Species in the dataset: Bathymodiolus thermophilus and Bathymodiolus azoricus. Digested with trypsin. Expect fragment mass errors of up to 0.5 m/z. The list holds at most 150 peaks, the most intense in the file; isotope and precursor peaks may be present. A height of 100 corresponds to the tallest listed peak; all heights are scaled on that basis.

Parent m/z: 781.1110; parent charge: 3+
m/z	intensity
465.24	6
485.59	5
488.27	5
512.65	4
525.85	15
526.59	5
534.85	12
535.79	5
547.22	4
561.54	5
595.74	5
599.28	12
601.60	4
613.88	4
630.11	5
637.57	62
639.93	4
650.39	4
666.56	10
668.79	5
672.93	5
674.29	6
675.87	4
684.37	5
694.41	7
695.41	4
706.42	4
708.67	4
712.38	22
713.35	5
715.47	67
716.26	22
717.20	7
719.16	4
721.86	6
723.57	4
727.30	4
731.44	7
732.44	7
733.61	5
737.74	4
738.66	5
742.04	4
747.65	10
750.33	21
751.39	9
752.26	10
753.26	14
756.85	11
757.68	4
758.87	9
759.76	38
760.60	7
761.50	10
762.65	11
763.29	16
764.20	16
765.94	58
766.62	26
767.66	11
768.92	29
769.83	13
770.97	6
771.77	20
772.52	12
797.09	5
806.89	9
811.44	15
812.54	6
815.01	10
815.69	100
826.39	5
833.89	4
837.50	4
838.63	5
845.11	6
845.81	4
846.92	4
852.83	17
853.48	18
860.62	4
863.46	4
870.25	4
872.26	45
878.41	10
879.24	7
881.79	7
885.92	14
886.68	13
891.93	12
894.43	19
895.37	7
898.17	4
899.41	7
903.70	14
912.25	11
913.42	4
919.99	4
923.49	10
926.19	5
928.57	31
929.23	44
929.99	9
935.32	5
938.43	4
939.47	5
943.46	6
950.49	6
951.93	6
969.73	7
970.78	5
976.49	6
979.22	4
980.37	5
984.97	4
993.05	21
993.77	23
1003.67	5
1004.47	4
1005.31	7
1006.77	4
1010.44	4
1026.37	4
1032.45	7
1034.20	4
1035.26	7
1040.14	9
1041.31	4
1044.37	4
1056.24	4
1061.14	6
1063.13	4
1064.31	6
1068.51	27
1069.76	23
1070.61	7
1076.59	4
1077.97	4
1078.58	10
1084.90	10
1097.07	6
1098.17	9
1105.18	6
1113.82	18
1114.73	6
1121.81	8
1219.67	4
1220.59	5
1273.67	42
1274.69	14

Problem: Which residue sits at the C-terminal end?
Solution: That is lysine (K).

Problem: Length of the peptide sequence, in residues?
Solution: Number of residues: 23.

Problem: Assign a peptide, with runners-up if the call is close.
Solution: VSGIELIVTRPLGGAQLTANFGK
Probability: 0.99

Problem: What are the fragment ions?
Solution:
465.24	y4
534.85	b10^2
599.28	b6
637.57	y13^2
712.38	b7
713.35	b7 M+1
715.47	y14^2
750.33	y7
751.39	y7 M+1
765.94	y15^2
811.44	b8
812.54	b8 M+1
815.69	y16^2
853.48	b17^2
872.26	y17^2
878.41	y8
879.24	y8 M+1
903.70	b18^2
928.57	y18^2
993.05	y19^2
1068.51	b10
1069.76	b21^2
1078.58	y21^2
1098.17	b22^2
1273.67	y13
1274.69	y13 M+1

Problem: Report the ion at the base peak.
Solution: The annotation at m/z 815.69 is y16^2, which stands for the last 16 residues (VTRPLGGAQLTANFGK), charge 2+.

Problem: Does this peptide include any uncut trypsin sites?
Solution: Zero missed sites.